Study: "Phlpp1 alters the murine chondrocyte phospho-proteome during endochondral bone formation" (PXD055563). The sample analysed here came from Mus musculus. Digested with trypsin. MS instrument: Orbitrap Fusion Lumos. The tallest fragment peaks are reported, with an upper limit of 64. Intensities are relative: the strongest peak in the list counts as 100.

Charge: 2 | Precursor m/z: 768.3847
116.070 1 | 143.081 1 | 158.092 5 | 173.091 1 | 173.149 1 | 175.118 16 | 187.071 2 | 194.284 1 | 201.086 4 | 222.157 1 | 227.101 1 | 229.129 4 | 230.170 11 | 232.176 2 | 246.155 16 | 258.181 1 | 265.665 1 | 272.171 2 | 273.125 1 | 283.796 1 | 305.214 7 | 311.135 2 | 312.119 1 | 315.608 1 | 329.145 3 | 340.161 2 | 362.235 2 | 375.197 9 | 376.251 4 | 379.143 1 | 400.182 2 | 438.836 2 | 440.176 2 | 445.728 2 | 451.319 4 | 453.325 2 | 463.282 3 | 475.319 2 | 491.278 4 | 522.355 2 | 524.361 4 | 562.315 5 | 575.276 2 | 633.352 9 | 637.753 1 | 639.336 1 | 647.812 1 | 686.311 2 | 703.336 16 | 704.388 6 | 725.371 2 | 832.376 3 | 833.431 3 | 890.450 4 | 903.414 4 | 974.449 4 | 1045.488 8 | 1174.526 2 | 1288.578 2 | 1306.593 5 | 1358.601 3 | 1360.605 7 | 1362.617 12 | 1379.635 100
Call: (+304.21)-GEAAAEGAAEEAR
Match probability: 99%
Competing matches: none close
Modified residues: a TMTpro tag on the N-terminus | Chemical formula: C56[13C]7H103N17[15N]2O25 | Monoisotopic mass: 1534.7548 Da | Error: +0.0 ppm | Explained intensity: 41% | Bonds covered: 11 of 12 | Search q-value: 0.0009 | Source protein: Golgi resident protein GCP60 (Acbd3, Q8BMP6) | Location: 58-70 | Taxon: Mus musculus | Measured neutral mass: 1534.755 Da | Stretches of unproven order: A9-E10
Labelled peaks: y1-17 = 158.09, y1 = 175.12, y2-17 = 229.13, y2 = 246.16, cleaved tag = 305.21, AAEG internal = 329.15, b1 = 362.24, y3 = 375.20, a2 = 463.28, b2 = 491.28, b3 = 562.32, y5 = 575.28, b4 = 633.35, y7-17 = 686.31, y7 = 703.34, b5 = 704.39, y8 = 832.38, b6 = 833.43, b7 = 890.45, y9 = 903.41, y10 = 974.45, y11 = 1045.49, y12 = 1174.53